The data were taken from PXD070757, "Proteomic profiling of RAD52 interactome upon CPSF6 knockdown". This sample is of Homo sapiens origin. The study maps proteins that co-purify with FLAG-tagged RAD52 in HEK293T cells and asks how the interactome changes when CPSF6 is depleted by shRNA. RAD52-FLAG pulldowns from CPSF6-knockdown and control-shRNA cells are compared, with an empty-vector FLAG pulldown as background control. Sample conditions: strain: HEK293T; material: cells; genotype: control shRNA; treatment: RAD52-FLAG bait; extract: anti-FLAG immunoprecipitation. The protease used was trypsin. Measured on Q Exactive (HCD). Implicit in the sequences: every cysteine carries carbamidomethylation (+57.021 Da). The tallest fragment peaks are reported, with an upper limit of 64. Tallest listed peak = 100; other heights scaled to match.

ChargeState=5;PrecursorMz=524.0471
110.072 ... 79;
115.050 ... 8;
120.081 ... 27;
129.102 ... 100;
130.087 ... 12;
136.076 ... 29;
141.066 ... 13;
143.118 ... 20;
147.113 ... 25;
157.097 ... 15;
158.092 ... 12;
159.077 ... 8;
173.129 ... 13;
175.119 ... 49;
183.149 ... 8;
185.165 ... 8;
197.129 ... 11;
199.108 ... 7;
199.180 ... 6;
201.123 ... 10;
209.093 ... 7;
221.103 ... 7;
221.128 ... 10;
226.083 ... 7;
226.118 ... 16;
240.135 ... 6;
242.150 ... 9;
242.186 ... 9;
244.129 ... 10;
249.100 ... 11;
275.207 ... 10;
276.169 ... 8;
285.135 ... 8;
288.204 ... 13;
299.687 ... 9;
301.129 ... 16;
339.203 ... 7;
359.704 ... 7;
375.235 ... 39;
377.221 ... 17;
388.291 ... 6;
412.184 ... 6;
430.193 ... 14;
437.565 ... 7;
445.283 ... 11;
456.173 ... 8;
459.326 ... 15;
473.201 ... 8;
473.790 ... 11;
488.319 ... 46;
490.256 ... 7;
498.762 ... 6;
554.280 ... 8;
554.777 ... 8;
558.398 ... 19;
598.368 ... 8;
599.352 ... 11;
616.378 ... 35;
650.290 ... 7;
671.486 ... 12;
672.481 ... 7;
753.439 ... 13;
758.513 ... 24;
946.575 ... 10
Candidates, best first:
  (carb)-ADKDYHFKVDNDENEHQLSLR: very weak
Interpreted peaks:
| m/z | ion |
|---|---|
| 110.072 | imm(H) |
| 115.050 | b1 |
| 120.081 | imm(F) |
| 136.076 | imm(Y) |
| 158.092 | y1-NH3 |
| 173.129 | int(LS-CO) |
| 175.119 | y1 |
| 201.123 | int(LS) |
| 242.150 | int(QL) |
| 244.129 | int(DK) |
| 276.169 | int(FK) |
| 285.135 | int(HF) |
| 288.204 | y2 |
| 299.687 | y5-H2O++ |
| 301.129 | int(YH) |
| 375.235 | y3 |
| 377.221 | y6++ |
| 456.173 | b4-NH3 |
| 473.201 | b4 |
| 488.319 | y4 |
| 490.256 | y8-NH3++ |
| 498.762 | y8++ |
| 554.280 | y9-H2O++ |
| 554.777 | y9-NH3++ |
| 598.368 | y5-H2O |
| 599.352 | y5-NH3 |
| 616.378 | y5 |
| 753.439 | y6 |